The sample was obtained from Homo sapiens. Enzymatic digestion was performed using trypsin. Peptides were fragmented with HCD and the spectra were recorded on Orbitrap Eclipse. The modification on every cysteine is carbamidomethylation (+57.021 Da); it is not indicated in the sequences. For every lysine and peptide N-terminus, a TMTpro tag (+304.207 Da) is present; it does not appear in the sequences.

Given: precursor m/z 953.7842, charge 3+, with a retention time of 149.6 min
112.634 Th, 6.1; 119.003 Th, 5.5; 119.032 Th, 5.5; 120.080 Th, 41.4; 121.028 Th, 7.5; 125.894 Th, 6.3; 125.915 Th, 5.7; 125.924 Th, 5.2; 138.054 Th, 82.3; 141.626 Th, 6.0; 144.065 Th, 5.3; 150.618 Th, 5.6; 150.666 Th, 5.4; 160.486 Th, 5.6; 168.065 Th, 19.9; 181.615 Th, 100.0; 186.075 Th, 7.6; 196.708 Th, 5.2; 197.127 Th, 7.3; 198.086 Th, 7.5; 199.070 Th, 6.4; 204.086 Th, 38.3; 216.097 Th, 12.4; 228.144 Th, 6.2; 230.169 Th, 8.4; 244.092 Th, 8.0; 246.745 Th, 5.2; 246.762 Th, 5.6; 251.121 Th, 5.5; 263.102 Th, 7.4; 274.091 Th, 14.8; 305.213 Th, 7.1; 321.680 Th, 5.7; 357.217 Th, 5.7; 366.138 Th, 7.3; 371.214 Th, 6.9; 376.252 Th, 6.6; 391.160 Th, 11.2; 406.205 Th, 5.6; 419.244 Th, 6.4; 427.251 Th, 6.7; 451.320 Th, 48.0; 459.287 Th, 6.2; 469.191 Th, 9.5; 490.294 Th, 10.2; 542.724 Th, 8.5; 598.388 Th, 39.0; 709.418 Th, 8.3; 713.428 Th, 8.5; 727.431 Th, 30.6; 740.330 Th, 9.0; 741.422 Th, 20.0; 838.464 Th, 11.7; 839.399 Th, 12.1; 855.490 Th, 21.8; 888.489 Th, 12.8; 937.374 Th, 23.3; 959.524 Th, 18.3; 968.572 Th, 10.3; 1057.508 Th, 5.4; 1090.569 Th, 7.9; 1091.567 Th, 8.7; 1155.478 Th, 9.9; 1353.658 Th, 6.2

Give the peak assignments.
451.320 y1, 598.388 y2, 727.431 y3, 855.490 y4, 968.572 y5, 376.252 b1, 937.374 b5, 1155.478 b7, 709.418 y3-H2O, 838.464 y4-NH3, 419.244 y4-H2O 2+, 459.287 b2-H3PO4, 740.330 b4-H3PO4, 839.399 b5-H3PO4, 1057.508 b7-H3PO4, 391.160 FDQ internal, 120.080 immonium F, 305.213 tag ion

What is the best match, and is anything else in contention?
AT[+79.9663]S[+79.9663]NVFAMFDQSQIQEFK
Assignment confidence: very strong, 99%

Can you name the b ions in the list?
b1, b5 and b7.

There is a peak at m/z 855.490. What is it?
m/z 855.490: y4, the last 4 residues (QEFK), charge 1+.

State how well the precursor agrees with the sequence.
From the calculated m/z, 953.7822, an error of +2.1 ppm follows.

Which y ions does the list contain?
y1, y2, y3, y4 and y5.